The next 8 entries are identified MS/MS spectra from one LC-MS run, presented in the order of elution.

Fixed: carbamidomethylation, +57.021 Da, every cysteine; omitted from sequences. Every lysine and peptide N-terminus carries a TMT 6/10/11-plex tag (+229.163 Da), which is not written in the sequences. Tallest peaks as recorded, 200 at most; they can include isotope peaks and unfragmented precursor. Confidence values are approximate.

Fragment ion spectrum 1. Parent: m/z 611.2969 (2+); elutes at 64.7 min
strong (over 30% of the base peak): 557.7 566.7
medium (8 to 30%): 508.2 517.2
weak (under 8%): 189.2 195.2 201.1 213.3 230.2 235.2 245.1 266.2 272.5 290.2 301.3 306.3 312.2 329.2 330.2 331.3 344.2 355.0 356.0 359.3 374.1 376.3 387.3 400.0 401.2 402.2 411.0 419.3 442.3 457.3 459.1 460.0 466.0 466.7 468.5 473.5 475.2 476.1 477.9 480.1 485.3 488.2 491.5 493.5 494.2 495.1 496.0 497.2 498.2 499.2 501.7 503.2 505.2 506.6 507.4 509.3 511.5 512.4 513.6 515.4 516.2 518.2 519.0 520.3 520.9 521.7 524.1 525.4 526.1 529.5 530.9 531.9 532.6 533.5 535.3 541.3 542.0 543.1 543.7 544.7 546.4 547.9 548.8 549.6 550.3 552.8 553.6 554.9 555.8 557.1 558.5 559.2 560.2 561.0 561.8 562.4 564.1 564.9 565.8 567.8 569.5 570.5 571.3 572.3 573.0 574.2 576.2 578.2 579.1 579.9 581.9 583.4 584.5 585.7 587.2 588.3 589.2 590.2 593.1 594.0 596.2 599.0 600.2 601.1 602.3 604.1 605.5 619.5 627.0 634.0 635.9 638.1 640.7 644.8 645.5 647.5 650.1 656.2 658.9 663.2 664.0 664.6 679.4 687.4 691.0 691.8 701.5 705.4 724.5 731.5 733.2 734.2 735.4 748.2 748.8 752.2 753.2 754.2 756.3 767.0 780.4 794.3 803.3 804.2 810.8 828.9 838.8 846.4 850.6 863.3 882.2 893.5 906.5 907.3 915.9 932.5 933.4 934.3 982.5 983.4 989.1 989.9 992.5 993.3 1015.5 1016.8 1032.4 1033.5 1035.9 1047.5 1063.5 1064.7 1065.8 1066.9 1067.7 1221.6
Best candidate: EEAPM[+15.9949]ETVA 0.90
Ion assignments:
b3 559.2
b3 iso1 560.2
prec-H2O++ 602.3
b7 1033.5

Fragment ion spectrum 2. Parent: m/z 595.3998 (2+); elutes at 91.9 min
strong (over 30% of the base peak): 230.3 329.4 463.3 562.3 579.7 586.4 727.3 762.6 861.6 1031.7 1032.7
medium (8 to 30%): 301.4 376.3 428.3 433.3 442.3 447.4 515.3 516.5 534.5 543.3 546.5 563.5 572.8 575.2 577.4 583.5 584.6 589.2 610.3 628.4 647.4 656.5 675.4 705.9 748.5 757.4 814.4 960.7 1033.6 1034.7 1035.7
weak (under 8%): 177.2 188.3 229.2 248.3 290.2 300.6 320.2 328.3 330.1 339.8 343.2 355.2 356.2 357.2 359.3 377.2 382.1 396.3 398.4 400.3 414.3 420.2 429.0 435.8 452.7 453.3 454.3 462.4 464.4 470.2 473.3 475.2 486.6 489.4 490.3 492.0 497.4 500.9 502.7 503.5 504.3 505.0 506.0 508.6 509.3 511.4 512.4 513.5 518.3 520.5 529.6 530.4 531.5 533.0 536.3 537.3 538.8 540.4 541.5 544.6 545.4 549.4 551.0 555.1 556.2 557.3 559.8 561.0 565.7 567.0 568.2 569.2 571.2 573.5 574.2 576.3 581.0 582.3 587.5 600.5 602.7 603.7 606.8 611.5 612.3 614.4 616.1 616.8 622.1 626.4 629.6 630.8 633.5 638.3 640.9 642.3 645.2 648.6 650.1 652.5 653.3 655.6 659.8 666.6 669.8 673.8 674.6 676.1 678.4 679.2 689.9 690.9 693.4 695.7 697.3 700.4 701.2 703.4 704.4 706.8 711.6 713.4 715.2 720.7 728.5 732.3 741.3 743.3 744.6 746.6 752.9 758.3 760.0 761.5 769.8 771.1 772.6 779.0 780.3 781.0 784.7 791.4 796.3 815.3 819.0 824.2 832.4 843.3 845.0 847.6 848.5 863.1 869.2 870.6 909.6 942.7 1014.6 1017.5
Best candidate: VVSLVSK 0.99
Ion assignments:
a1 301.4
b1 329.4
y1 376.3
y1 iso1 377.2
a2 400.3
b2 428.3
y2 463.3
y2 iso1 464.4
b3 515.3
y3 562.3
prec-H2O++ 586.4
b4-H2O 610.3
b4-H2O iso1 611.5
b4 628.4
y4 675.4
b5 727.3
b5 iso1 728.5
y5 762.6
b6 814.4
b6 iso1 815.3
y6 861.6

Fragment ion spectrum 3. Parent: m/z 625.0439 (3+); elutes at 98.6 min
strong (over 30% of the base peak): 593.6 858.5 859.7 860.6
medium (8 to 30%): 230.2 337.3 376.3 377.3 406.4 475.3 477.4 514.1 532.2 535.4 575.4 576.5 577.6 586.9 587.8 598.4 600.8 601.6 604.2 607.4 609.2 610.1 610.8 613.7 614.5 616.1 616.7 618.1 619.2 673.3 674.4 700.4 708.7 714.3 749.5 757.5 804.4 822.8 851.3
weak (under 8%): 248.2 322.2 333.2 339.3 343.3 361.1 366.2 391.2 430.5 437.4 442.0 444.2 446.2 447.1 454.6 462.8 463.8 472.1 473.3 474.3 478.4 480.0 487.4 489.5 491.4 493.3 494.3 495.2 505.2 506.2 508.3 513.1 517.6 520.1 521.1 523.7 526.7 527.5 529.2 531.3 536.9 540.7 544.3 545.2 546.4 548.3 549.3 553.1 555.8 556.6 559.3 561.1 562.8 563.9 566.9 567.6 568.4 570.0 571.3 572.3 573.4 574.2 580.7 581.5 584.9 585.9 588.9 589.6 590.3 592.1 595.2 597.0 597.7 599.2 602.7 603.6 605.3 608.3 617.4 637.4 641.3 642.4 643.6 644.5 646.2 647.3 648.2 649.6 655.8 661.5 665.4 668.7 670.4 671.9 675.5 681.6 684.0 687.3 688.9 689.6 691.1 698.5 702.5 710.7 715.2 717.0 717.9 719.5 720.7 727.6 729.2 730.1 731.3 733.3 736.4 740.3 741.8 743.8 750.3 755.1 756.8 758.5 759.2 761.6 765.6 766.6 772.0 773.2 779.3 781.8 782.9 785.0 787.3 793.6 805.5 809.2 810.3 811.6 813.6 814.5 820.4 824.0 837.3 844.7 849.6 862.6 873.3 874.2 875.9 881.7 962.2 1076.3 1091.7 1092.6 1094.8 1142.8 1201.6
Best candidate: MLTRPLQMPTVK 0.99
Ion assignments:
y4++ 337.3
y1 376.3
y1 iso1 377.3
b2 474.3
y2 475.3
b7++ 535.4
b3 575.4
b8++ 600.8
prec-H2O+++ 619.2
y4 673.3
y4 iso1 674.4
y10++ or b10++ 700.4
b4-NH3 714.3
b4-NH3 iso1 715.2
b11++ 749.5
y5 804.4
y5 iso1 805.5

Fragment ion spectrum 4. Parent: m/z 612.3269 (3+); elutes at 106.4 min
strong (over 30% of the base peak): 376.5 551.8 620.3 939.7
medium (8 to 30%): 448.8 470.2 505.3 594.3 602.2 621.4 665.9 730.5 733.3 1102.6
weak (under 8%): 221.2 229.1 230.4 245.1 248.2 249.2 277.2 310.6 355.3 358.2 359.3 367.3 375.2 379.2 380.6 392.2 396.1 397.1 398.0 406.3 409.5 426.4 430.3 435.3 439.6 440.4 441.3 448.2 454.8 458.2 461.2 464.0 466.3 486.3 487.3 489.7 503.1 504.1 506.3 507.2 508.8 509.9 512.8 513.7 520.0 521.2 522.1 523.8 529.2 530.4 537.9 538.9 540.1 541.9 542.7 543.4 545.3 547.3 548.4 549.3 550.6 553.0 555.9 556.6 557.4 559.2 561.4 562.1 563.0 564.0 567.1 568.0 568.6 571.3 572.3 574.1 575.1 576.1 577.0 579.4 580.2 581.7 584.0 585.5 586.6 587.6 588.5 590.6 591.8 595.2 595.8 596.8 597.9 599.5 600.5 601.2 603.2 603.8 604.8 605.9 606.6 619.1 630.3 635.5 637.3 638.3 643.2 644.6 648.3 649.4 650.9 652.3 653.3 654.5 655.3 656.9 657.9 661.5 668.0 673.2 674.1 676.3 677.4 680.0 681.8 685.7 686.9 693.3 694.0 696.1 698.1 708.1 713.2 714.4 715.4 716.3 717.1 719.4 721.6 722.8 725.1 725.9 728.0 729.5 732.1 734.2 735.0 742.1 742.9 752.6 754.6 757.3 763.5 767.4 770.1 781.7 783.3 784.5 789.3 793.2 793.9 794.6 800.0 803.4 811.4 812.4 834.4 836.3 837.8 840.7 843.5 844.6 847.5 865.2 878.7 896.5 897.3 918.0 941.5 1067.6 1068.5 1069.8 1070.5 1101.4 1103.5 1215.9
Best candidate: SLMSYQYIDEK 0.99
Ion assignments:
y1 376.5
y5++ 448.8
b6++ 470.2
y2-H2O 487.3
y2 505.3
y2 iso1 506.3
y6++ 512.8
b7++ 551.8
b3 561.4
y7++ 594.3
y3 620.3
y3 iso1 621.4
b9++ 665.9
b10++ 730.5
y4 733.3
y4 iso1 734.2
b5 811.4
b5 iso1 812.4
y5 896.5
y5 iso1 897.3
b7 1102.6
b7 iso1 1103.5

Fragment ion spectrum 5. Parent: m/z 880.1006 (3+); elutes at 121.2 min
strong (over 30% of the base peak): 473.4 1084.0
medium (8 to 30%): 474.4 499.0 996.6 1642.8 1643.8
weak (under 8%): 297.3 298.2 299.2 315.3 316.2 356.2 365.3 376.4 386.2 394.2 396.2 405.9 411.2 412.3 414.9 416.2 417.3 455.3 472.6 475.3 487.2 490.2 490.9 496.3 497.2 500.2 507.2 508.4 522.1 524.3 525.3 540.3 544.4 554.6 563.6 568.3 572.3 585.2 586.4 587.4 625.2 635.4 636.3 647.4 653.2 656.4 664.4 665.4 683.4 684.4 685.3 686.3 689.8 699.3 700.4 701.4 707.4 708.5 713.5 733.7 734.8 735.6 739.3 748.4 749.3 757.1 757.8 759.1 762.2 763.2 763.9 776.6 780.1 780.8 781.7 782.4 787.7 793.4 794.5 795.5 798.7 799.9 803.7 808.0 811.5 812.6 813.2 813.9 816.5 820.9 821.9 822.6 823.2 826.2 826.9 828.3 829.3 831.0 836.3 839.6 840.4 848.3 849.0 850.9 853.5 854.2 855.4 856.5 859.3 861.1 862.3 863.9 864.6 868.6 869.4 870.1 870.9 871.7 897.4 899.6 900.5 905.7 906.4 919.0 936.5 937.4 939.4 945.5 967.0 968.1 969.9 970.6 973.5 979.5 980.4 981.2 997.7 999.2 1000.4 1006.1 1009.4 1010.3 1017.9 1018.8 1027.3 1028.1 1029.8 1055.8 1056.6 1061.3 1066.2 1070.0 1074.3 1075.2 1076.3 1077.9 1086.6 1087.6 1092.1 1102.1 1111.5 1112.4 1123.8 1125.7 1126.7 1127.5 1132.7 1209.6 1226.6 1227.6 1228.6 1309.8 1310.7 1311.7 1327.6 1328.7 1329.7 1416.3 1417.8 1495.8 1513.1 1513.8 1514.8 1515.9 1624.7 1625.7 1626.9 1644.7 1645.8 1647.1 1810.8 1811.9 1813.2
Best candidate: WAGYSSDDDTWEPAQNIPK 0.99
Ion assignments:
y1 376.4
y2 473.4
y2 iso1 474.4
y7++ or b7++ 499.0
y8++ 563.6
y3 586.4
y3 iso1 587.4
y4 700.4
y4 iso1 701.4
b4 707.4
b4 iso1 708.5
b11-H2O++ 748.4
y7 or b7 996.6
b16++ 1027.3
b10 1327.6
b11 1513.8
b11 iso1 1514.8
y12 or b12 1642.8

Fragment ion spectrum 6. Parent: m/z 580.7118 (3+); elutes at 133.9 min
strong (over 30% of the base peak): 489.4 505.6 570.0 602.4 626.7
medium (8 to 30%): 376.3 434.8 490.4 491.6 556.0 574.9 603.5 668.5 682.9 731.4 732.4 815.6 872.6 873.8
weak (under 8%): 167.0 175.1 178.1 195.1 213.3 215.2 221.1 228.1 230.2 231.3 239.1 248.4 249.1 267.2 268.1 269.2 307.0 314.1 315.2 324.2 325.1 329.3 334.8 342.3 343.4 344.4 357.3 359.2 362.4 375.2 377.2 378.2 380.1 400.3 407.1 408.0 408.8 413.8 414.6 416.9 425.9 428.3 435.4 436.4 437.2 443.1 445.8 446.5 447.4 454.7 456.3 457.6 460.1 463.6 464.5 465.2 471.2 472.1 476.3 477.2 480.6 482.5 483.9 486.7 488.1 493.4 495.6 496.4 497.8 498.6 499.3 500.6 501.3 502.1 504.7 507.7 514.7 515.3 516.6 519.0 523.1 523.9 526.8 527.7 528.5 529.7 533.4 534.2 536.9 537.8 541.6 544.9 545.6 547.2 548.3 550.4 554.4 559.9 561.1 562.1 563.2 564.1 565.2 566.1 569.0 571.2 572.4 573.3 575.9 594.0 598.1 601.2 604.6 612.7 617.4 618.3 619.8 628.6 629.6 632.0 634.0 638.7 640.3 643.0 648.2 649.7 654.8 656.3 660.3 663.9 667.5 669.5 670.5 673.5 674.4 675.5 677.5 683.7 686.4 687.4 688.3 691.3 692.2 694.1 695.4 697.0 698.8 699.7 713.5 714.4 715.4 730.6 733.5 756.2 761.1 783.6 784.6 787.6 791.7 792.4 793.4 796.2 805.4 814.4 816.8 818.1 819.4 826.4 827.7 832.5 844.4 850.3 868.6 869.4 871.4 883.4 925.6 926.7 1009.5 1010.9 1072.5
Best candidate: LIVLFGHEILK 0.99
Ion assignments:
y1 376.3
y1 iso1 377.2
y5++ 434.8
b2 456.3
y2 489.4
y2 iso1 490.4
b7++ 505.6
y7++ 536.9
b8++ 570.0
prec-H2O+++ 574.9
y3 602.4
y3 iso1 603.5
b9++ 626.7
b4 668.5
b4 iso1 669.5
b10++ 682.9
y10++ 699.7
y4-H2O 713.5
y4-H2O iso1 714.4
y4 731.4
y4 iso1 732.4
b5 815.6
b5 iso1 816.8
b6 872.6
b6 iso1 873.8

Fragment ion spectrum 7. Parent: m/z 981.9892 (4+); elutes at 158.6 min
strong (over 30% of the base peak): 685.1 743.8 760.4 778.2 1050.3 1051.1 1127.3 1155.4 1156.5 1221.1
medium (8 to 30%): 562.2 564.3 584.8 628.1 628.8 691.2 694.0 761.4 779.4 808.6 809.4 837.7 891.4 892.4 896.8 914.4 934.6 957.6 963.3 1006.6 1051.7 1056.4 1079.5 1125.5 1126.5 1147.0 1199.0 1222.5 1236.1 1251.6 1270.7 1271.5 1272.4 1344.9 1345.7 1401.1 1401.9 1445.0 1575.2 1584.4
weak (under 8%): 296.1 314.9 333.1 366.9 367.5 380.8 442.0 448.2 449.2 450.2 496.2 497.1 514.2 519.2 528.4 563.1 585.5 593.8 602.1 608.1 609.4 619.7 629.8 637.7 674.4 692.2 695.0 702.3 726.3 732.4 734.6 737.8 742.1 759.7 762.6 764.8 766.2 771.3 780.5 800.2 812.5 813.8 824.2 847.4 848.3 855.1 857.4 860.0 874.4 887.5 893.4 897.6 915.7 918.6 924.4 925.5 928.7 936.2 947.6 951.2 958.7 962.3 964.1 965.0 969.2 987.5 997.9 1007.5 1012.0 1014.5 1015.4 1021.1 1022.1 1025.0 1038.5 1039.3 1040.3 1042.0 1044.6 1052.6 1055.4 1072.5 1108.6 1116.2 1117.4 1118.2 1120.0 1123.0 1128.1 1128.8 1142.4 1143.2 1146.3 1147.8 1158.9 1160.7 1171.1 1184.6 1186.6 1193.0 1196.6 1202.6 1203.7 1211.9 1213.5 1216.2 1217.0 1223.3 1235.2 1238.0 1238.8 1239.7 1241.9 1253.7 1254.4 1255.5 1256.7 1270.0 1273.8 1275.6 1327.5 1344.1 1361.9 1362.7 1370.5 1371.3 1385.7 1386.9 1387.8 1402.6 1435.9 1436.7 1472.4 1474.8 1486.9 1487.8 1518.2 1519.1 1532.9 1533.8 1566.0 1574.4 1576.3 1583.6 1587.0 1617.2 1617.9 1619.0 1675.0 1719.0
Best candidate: GYNPVPESISLVMGPDGRPSGEAFISFLSENDASR 0.99
Ion assignments:
y3 333.1
y4 448.2
y5 562.2
b3 564.3
y6 691.2
y6 iso1 692.2
b5 760.4
b5 iso1 761.4
y7 778.2
y7 iso1 779.4
b6 857.4
y8 891.4
y8 iso1 892.4
y9 1038.5
b18++ 1050.3
b8-NH3 1056.4
y10 1125.5
y21++ 1126.5
y22++ 1155.4
b9 1186.6
b11 1386.9
b11 iso1 1387.8
b25++ 1401.1

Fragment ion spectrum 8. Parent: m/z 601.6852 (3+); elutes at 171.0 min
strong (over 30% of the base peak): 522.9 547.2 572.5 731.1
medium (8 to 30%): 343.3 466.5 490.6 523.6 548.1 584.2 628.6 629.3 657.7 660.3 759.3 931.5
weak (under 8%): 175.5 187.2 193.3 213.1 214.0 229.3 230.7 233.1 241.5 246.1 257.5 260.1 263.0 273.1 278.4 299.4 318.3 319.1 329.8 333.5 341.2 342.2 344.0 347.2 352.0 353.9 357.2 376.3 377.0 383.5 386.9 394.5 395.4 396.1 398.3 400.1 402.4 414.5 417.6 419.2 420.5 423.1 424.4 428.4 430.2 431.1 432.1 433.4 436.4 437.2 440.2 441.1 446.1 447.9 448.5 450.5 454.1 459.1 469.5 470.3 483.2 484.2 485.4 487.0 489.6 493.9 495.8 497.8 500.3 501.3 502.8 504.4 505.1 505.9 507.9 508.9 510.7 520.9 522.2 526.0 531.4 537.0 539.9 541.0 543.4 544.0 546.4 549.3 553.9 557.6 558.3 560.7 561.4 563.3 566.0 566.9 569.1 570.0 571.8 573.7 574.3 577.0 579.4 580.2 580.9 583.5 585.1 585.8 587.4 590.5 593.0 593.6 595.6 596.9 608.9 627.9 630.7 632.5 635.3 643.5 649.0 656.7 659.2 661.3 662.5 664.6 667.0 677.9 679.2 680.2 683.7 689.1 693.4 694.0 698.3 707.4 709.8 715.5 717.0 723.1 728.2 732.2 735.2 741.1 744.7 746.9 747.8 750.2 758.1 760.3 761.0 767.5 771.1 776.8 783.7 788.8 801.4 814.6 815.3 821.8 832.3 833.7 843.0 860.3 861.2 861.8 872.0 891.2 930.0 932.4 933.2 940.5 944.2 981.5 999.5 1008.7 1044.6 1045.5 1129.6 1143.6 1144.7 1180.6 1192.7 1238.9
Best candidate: AFLADLALVLGM[+15.9949]PAR 0.99
Ion assignments:
y3 343.3
b2-H2O 430.2
b7++ 466.5
b8++ 522.9
y5 547.2
y5 iso1 548.1
b9++ 572.5
b10++ 629.3
b11++ 657.7
y6 660.3
y6 iso1 661.3
b12++ 731.1
y7 759.3
y7 iso1 760.3
b7 931.5
b7 iso1 932.4
b8 1044.6
b8 iso1 1045.5

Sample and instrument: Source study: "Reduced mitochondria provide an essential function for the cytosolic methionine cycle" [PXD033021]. Sample source (organism): Paratrimastix pyriformis. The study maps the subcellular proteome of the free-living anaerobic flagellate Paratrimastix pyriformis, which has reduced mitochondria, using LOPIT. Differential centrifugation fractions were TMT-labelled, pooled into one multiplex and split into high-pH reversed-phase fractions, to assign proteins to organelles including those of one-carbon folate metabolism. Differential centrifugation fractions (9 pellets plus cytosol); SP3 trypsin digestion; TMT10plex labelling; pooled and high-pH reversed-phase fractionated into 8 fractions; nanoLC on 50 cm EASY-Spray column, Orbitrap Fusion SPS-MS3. The sample: material: cells; tmt channels: differential centrifugation subcellular fractions (LOPIT). Peptides were generated by digestion with trypsin. The peptide ions were fragmented by CID; the mass spectrometer was Orbitrap Fusion. MS2 resolution: low (0.5 m/z tolerance).